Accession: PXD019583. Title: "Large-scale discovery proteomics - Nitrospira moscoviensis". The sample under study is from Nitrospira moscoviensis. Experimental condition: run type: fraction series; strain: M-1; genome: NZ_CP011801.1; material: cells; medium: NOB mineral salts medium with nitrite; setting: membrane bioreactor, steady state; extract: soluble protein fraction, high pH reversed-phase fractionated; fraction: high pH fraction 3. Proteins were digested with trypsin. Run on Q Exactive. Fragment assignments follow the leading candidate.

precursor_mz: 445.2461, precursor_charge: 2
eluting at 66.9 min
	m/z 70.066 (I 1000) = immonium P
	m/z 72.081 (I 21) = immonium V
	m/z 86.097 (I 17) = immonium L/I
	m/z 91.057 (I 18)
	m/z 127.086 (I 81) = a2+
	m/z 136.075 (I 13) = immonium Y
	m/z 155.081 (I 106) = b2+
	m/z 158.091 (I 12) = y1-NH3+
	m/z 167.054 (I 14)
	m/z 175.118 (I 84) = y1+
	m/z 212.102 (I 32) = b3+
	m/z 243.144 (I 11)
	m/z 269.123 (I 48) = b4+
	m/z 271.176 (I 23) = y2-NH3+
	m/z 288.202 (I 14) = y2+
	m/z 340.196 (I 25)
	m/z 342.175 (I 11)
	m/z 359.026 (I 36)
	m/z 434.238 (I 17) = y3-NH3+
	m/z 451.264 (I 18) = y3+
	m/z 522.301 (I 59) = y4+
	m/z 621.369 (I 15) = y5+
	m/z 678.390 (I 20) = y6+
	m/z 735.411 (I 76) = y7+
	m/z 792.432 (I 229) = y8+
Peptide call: PGGGVAYLR
Match confidence: very high
PTMs: none
Precursor error: -4.6 ppm
Explained intensity: 94%
Bonds covered: 8 of 8
Protein match: Chaperonin GroEL (groEL, A0A0K2G9S5)
Position in protein: 412-420
Protein's organism: Nitrospira moscoviensis
Observed mass: 888.478 Da